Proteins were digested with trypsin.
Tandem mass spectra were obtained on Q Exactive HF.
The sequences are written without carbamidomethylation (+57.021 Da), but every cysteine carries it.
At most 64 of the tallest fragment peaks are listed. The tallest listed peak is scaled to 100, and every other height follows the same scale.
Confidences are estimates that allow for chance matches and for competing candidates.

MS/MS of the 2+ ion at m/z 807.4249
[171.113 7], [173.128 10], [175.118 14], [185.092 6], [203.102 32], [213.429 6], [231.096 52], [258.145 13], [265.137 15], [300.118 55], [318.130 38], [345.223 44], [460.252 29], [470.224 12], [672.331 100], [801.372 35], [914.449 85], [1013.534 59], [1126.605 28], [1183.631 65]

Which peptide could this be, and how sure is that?
TESIGLVIEPDDLGR
Chance of being right: 99%

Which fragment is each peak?
171.113: internal-IG; 175.118: y(1); 203.102: a(2); 231.096: b(2); 258.145: internal-SIG; 300.118: b(3)-H2O; 318.130: b(3); 345.223: y(3); 460.252: y(4); 470.224: b(5)-H2O; 672.331: y(6); 801.372: y(7); 914.449: y(8); 1013.534: y(9); 1126.605: y(10); 1183.631: y(11)

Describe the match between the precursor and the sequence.
The expected m/z is 807.4227, making the error +2.7 ppm.